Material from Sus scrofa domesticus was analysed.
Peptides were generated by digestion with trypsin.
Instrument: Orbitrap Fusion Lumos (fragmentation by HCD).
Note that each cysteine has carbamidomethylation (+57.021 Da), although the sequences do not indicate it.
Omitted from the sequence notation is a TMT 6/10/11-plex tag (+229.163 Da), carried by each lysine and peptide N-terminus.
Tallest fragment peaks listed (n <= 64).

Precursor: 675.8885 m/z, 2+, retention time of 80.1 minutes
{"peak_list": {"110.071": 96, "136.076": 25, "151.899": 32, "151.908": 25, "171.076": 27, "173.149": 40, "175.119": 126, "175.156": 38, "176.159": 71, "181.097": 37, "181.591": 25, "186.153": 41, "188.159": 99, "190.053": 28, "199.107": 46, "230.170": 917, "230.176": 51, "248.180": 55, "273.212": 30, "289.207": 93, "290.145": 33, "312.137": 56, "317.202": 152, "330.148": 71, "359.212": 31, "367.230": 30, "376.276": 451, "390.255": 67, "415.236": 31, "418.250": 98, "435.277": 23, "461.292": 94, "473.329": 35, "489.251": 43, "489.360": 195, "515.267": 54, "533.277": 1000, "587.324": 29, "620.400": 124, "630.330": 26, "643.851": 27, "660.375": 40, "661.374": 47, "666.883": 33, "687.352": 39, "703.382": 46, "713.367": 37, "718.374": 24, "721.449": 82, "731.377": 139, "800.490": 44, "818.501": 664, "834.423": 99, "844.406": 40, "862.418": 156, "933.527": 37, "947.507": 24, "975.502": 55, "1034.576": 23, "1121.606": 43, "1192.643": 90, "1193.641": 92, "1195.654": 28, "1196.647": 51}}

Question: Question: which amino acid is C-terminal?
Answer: That is lysine (K).

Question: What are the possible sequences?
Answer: STDPTMIK
How sure: 0.99

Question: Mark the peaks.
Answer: internal PT-H2O (181.097); internal PT (199.107); whole tag (230.170); a1 (289.207); internal PTM-H2O (312.137); b1 (317.202); internal PTM (330.148); y1 (376.276); a2 (390.255); b2 (418.250); y2 (489.360); b3-H2O (515.267); b3 (533.277); y3 (620.400); b4 (630.330); precursor-H2O^2 (666.883); a5 (703.382); b5-H2O (713.367); y4 (721.449); b5 (731.377); y5-H2O (800.490); y5 (818.501); a6 (834.423); b6-H2O (844.406); b6 (862.418); y6 (933.527); a7 (947.507); b7 (975.502); y7 (1034.576)

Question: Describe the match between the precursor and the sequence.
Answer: Error -0.4 ppm vs. calculated m/z 675.8888.

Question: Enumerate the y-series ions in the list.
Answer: y1, y2, y3, y4, y5, y6 and y7.

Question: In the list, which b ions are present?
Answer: b1, b2, b3, b4, b5, b6 and b7.